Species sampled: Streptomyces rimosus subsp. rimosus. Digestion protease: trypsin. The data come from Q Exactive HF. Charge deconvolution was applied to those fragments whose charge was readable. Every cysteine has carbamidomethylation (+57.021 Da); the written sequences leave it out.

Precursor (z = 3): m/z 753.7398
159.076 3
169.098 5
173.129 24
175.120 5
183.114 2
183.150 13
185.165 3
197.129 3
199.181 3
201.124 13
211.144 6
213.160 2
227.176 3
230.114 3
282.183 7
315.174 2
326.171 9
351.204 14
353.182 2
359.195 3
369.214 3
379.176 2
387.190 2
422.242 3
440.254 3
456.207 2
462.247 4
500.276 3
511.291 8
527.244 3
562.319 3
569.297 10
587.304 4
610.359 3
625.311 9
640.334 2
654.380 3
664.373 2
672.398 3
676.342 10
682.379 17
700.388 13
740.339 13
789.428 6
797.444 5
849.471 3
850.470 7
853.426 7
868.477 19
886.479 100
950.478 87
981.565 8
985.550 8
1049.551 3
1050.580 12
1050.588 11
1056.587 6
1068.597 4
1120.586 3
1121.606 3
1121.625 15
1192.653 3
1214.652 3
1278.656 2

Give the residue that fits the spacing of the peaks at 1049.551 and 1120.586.
Gap: 71.035 | Match: alanine (A) | Residue mass: 71.037

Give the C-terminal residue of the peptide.
R (arginine).

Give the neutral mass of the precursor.
Applying (m/z − 1.00728) × 3 yields 2258.198 Da.

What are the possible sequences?
* TVGTDLLPALSAAVPLDVFGM[Oxidation]R (0.99)

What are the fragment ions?
y1 at 175.120, y3 at 379.176, y5 at 625.311, y6 at 740.339, y7 at 853.426, y8 at 950.478, y9 at 1049.551, y10 at 1120.586, y12 at 1278.656, b2 at 201.124, b4 at 359.195, b6 at 587.304, b7 at 700.388, b8 at 797.444, b9 at 868.477, b10 at 981.565, b11 at 1068.597, y4-CH4SO at 462.247, y6-CH4SO at 676.342, y7-CH4SO at 789.428, y8-CH4SO at 886.479, y9-CH4SO at 985.550, y10-CH4SO at 1056.587, y12-CH4SO at 1214.652, b2-H2O at 183.114, b5-H2O at 456.207, b6-H2O at 569.297, b7-H2O at 682.379, b9-H2O at 850.470, b11-H2O at 1050.580, b12-H2O at 1121.625, b13-H2O at 1192.653, a2 at 173.129, a7 at 672.398, int GT at 159.076, int PA at 169.098, int LP-CO at 183.150, int VP at 197.129, int LL-CO at 199.181, int LP at 211.144, int LL at 227.176, int SAA at 230.114, int LPA at 282.183, int PLD at 326.171, int PALS at 369.214, int GTDL at 387.190, int PALSA at 440.254, int PALSAA at 511.291

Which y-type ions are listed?
y1, y3, y5, y6, y7, y8, y9, y10 and y12.

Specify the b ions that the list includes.
b2, b4, b6, b7, b8, b9, b10 and b11.